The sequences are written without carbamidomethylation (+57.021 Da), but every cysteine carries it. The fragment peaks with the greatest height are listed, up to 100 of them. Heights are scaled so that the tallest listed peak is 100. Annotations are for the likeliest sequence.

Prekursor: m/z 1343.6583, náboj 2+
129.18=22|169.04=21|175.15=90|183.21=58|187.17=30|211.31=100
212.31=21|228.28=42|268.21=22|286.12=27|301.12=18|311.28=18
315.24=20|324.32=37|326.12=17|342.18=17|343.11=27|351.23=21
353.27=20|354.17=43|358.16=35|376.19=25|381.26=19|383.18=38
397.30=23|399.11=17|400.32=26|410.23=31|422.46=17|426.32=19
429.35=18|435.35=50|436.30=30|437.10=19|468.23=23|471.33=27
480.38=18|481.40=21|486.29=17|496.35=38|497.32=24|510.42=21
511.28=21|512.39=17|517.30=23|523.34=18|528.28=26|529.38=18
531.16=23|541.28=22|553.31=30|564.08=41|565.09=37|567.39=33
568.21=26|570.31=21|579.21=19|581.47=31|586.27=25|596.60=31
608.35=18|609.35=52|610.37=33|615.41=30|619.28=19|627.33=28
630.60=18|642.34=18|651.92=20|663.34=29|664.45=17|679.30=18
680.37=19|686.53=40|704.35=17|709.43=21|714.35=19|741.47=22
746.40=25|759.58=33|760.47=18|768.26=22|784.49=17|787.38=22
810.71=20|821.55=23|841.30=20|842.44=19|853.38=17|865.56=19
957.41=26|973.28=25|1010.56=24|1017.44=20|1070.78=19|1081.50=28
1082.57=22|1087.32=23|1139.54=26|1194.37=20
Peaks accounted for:
y5	435.35
y6	564.08
y7	663.34
y9	973.28
y13++	680.37
y16++	865.56
b2	187.17
b3	286.12
b4	383.18
b5	496.35
b6	609.35
b10	957.41
y1-H2O	129.18
b2-H2O	169.04
b3-H2O	268.21
a5	468.23
Suggested sequence: GEVPLIGFSGSPWTLATYM(ox)VEGGSSK
Confidence: near certain, 99%
Alternatives: nothing close
Modifications: oxidation on M19
Formula: C121H184N28O39S
Precursor error: +0.9 ppm
Matched intensity: 18%
Backbone bonds with an ion: 11 of 25
Measured neutral mass: 2685.302 Da
Order taken from the database: G1-E2, G7-G10, S11-W13, T14-T17, Y18-M19, G22-K26

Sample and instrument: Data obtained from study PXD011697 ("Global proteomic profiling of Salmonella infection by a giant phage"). The sample was prepared from Salmonella phage SPN3US. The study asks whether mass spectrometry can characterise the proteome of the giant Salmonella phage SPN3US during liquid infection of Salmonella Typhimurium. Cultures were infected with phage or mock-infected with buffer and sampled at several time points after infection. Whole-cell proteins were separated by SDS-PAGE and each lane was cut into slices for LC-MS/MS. Sample conditions: material: cells; medium: M9CA medium with glucose. Digest: trypsin. The peptides were measured on Orbitrap Fusion Lumos. Low-resolution MS/MS; allow 0.5 m/z on fragment masses.